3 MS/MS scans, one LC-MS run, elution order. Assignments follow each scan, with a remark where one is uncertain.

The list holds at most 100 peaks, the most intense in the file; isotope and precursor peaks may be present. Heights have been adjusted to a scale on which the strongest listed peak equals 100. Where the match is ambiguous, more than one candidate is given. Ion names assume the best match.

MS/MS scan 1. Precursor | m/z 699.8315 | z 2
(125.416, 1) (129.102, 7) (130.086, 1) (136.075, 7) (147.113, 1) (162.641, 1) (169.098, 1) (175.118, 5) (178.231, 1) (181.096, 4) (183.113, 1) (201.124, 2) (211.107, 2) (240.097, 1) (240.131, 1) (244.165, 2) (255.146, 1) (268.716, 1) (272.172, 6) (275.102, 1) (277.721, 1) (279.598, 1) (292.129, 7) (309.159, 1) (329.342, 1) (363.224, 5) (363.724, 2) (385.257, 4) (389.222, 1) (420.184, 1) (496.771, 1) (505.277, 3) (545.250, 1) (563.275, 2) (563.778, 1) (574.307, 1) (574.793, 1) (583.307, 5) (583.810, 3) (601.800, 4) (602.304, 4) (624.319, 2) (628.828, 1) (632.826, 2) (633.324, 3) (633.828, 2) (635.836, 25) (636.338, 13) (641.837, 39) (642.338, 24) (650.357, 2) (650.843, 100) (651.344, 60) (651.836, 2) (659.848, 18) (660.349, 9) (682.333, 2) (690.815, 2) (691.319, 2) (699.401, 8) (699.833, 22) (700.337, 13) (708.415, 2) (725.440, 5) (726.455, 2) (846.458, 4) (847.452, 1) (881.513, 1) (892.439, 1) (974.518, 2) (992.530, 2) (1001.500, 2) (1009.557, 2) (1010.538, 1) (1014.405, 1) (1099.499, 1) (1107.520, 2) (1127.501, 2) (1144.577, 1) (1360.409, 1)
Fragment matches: y1 = 175.12 | y2 = 272.17 | y3 = 385.26 | y6 = 725.44 | y6++ = 363.22 | y7 = 892.44 | y9 = 1107.52 | b2 = 292.13 | b3 = 420.18 | b8 = 1014.41 | y2-NH3 = 255.15 | y6-NH3 = 708.42 | y9-H3PO4 = 1009.56 | y9-H3PO4++ = 505.28 | b2-NH3 = 275.10 | precursor-H3PO4++ = 650.84 | precursor-H2O++ = 690.82 | precursor++ = 699.83 | immonium Y = 136.08 | y6++ iso1 = 363.72 | precursor-H3PO4++ iso1 = 651.34 | precursor-H2O++ iso1 = 691.32 | precursor++ iso1 = 700.34
Match: YQQSS[Phospho]PSRLPR
Probability correct: 98%
Chemical formula: C56H92N19O21P | Share of listed intensity explained: 53%

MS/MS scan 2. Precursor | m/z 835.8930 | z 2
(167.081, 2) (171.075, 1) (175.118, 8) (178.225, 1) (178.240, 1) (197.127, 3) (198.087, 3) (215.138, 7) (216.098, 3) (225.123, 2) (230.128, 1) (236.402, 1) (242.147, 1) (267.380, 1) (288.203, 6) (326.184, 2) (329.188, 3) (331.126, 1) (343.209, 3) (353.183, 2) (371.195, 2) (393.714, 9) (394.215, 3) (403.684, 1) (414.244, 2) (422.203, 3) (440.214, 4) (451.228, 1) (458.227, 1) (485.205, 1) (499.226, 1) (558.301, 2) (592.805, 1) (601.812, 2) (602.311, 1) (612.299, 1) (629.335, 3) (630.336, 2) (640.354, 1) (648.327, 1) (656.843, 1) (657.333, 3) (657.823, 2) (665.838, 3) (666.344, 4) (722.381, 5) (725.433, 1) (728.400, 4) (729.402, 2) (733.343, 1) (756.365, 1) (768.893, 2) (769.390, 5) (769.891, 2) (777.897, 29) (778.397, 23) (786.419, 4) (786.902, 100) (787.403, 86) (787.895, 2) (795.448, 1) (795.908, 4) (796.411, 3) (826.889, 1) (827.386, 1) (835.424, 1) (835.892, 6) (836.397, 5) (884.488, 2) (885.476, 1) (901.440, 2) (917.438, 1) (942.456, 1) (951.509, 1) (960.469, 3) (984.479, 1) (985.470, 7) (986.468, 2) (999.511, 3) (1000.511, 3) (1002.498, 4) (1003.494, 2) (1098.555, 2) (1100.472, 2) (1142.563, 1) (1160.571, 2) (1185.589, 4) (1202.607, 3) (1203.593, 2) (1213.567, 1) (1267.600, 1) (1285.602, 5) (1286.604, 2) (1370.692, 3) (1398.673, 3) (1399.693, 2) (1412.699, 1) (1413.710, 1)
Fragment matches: y1 = 175.12 | y2 = 288.20 | y9 = 1100.47 | y10 = 1213.57 | b3 = 371.20 | b4 = 458.23 | y4-H3PO4 = 414.24 | y7-H3PO4 = 786.42 | y7-H3PO4++ = 393.71 | y8-H3PO4 = 901.44 | y8-H3PO4++ = 451.23 | y9-H3PO4 = 1002.50 | y10-H3PO4++ = 558.30 | y11-H3PO4 = 1202.61 | y11-H3PO4++ = 601.81 | y12-H3PO4++ = 665.84 | y13-H3PO4++ = 722.38 | b2-H2O = 225.12 | b3-H2O = 353.18 | b4-H2O = 440.21 | b12-H3PO4 = 1285.60 | b13-H3PO4 = 1398.67 | a2 = 215.14 | precursor-H3PO4++ = 786.90 | precursor-H2O++ = 826.89 | precursor++ = 835.89 | int(QS-H2O) = 198.09 | int(QS) = 216.10 | y7-H3PO4++ iso1 = 394.22 | y11-H3PO4++ iso1 = 602.31 | y12-H3PO4++ iso1 = 666.34 | precursor-H3PO4++ iso1 = 787.40 | precursor-H2O++ iso1 = 827.39 | precursor++ iso1 = 836.40 | y9-H3PO4 iso1 = 1003.49 | b12-H3PO4 iso1 = 1286.60
Match: EIQSITDESRGS[Phospho]IR
Probability correct: 75%
Lower-ranked matches: EIQSITDES[Phospho]RGSIR, probability 20%
The doubt is over which residue is modified.

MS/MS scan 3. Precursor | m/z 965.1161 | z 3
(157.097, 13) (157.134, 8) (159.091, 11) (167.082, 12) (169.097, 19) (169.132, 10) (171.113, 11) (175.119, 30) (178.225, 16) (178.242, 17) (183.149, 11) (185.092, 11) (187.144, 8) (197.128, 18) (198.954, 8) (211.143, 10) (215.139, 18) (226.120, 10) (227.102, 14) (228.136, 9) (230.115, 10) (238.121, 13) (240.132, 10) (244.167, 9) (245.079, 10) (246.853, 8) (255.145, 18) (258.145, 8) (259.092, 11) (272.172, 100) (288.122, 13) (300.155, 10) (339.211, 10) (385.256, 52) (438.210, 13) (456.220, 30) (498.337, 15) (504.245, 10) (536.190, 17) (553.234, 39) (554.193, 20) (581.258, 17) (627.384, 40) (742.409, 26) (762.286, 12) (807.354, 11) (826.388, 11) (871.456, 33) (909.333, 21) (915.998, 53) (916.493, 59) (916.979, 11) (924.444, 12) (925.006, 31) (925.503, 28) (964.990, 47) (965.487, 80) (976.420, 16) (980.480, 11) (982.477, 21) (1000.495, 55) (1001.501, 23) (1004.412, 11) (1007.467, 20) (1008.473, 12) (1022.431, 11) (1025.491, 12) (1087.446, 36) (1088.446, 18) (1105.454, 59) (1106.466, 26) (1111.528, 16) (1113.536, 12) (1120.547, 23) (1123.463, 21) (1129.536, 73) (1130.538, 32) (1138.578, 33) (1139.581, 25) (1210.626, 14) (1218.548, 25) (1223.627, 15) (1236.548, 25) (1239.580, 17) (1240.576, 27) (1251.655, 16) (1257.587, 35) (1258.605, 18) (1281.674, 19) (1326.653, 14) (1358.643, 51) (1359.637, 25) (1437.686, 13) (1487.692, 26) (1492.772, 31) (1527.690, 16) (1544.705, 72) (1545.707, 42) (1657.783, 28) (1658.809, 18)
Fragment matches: y1 = 175.12 | y2 = 272.17 | y3 = 385.26 | y4 = 498.34 | y5 = 627.38 | y6 = 742.41 | y7 = 871.46 | y8 = 1000.50 | y9 = 1129.54 | y10 = 1257.59 | y11 = 1358.64 | y12 = 1487.69 | y13 = 1544.71 | y14 = 1657.78 | b4 = 554.19 | b7 = 909.33 | b8 = 1022.43 | b9 = 1123.46 | b10 = 1236.55 | y2-NH3 = 255.15 | y8-H2O = 982.48 | y9-H2O = 1111.53 | y10-H2O = 1239.58 | y10-NH3 = 1240.58 | y13-NH3 = 1527.69 | y19-NH3++ = 1113.54 | b4-H3PO4 = 456.22 | b4-H2O = 536.19 | b6-H2O = 762.29 | b8-H3PO4 = 924.44 | b8-H2O = 1004.41 | b9-H3PO4 = 1025.49 | b9-H2O = 1105.45 | b9-H2O++ = 553.23 | b10-H3PO4 = 1138.58 | b10-H2O = 1218.55 | b11-H3PO4 = 1251.66 | int(LG) = 171.11 | int(LP-CO) = 183.15 | int(LT-CO) = 187.14 | int(LT-H2O) = 197.13 | int(LP) = 211.14 | int(LT) = 215.14 | int(PE) = 227.10 | int(TQ) = 230.12 | int(ED) = 245.08 | int(EE) = 259.09 | int(LGE) = 300.16 | y8 iso1 = 1001.50 | b9-H2O iso1 = 1106.47 | y9 iso1 = 1130.54 | b10-H3PO4 iso1 = 1139.58 | y11 iso1 = 1359.64 | y13 iso1 = 1545.71
Match: ES[Phospho]RTPEELTILGETQEEEDEILPR
Probability correct: 60%
Lower-ranked matches: ESRT[Phospho]PEELTILGETQEEEDEILPR, probability 40%
The doubt is over which residue is modified.

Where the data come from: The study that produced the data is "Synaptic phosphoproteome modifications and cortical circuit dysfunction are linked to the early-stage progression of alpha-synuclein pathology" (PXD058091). Source species: Mus musculus. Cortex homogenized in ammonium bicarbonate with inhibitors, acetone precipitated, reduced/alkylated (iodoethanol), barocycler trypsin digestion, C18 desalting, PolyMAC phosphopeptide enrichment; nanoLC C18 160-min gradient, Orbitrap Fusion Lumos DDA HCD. Experimental condition: strain: C57; material: sensorimotor cortex homogenate; treatment: monomeric alpha-synuclein (control); time: 3 months post-injection; extract: phosphopeptide enrichment (PolyMAC). Proteins were subjected to digestion with trypsin. Setup: Orbitrap Fusion Lumos, HCD.